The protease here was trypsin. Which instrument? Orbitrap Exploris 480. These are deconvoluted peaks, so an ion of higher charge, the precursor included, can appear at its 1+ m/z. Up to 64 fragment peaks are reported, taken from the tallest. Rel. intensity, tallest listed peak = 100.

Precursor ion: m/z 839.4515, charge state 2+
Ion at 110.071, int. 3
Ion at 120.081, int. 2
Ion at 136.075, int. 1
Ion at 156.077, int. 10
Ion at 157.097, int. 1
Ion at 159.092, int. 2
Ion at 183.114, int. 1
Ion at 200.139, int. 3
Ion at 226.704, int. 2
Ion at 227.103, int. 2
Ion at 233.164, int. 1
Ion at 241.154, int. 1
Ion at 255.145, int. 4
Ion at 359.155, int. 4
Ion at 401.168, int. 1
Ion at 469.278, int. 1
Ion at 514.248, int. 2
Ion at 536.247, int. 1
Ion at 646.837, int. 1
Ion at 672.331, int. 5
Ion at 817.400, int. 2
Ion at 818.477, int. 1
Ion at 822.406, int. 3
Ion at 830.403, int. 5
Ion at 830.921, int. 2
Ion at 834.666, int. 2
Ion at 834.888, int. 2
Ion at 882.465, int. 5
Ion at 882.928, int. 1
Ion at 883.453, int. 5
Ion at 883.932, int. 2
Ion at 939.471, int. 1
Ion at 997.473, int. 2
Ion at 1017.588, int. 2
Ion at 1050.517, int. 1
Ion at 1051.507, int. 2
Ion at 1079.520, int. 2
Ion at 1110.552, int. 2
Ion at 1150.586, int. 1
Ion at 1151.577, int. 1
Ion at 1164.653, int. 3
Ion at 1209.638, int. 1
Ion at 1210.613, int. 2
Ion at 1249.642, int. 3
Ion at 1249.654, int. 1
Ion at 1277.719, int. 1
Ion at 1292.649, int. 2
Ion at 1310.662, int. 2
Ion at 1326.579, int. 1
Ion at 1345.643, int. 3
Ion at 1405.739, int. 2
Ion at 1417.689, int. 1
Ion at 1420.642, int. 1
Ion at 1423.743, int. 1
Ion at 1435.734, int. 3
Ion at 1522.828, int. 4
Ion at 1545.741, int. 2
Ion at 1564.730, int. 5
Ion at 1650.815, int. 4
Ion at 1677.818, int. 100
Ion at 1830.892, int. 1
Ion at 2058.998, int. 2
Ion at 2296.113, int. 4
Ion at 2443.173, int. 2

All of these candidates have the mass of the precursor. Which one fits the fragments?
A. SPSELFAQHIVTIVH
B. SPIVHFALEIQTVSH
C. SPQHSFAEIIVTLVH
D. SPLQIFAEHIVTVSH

Option: A; peptide: SPSELFAQHIVTIVH.

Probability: 0.99
Assigned peaks:
156.077,y1
1522.828,b14
255.145,y2
110.071,imm(H)
1164.653,y10
1405.739,b13-H2O
1110.552,b10
514.248,b5
1017.588,y9
120.081,imm(F)
1310.662,b12
997.473,b9
1292.649,b12-H2O
401.168,b4
1209.638,b11
646.837,b12-H2O++
469.278,y4
1277.719,y11
818.477,y7
1423.743,b13
157.097,a2